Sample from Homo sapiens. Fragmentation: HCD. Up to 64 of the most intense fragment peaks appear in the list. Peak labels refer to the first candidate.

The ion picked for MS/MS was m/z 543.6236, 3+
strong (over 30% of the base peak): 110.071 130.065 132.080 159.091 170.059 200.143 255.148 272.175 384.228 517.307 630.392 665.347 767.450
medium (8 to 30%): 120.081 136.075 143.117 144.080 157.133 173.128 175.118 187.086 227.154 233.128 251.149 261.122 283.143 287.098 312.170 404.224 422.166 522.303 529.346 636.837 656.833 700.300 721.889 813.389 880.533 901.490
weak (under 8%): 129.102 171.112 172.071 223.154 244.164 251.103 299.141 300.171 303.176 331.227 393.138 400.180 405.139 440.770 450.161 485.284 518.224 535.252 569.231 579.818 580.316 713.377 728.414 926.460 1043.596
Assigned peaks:
mz,ion
175.118,y1 +R
303.176,y2 +Q
404.224,y3 +T
517.307,y4 +L
630.392,y5 +L
767.450,y6 +H
384.228,y6 2+
880.533,y7 +L
440.770,y7 2+
1043.596,y8 +Y
522.303,y8 2+
579.818,y9 2+ +D
636.837,y10 2+ +N
665.347,y11 2+ +G
721.889,y12 2+ +L
300.171,b2 +WL
656.833,y11-NH3 2+
713.377,y12-NH3 2+
569.231,b5-NH3
272.175,a2
143.117,internal-LG-CO
171.112,internal-LG
172.071,internal-GN
223.154,internal-LH-CO
251.149,internal-LH
287.098,internal-GND
393.138,internal-NDY
400.180,internal-LGND
450.161,internal-GNDY
110.071,immonium H
136.075,immonium Y
159.091,immonium W
580.316,y9 2+ 13C
Best candidate: WLGNDYLHLLTQR
ID confidence: near certain, 99%
Mods: none; Bond coverage: 12 of 12; Protein match: Fibrinogen alpha chain (FGA, P02671); Protein positions: 708-720; Measured neutral mass: 1627.849 Da; Residues whose order the peaks leave open: none